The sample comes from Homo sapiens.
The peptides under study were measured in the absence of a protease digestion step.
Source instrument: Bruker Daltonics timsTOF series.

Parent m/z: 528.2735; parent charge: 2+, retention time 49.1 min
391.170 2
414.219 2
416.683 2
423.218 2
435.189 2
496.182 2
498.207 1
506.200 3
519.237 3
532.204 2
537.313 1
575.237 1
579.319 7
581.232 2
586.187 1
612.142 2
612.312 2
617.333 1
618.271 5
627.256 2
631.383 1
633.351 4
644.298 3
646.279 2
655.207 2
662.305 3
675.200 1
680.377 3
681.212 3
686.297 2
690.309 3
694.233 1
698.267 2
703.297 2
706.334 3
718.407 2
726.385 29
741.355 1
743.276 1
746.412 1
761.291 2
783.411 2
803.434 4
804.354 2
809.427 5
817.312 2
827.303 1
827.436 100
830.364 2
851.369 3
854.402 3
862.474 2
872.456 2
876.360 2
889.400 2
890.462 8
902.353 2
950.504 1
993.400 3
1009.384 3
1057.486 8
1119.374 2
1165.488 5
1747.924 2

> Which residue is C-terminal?
The residue is phenylalanine (F).

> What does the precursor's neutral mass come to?
It comes to 1054.532 Da, via (m/z − 1.00728) × 2.

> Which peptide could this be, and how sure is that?
  DITFRIGSF [very high]

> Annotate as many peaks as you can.
414.22 y7²⁺
423.22 y4
579.32 y5
718.41 a6
726.39 y6
746.41 b6
803.43 b7
809.43 y7-H2O
827.44 y7
862.47 a8
872.46 b8-H2O
890.46 b8

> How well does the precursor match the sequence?
The mass error is -11.6 ppm, as the calculated m/z is 528.2796.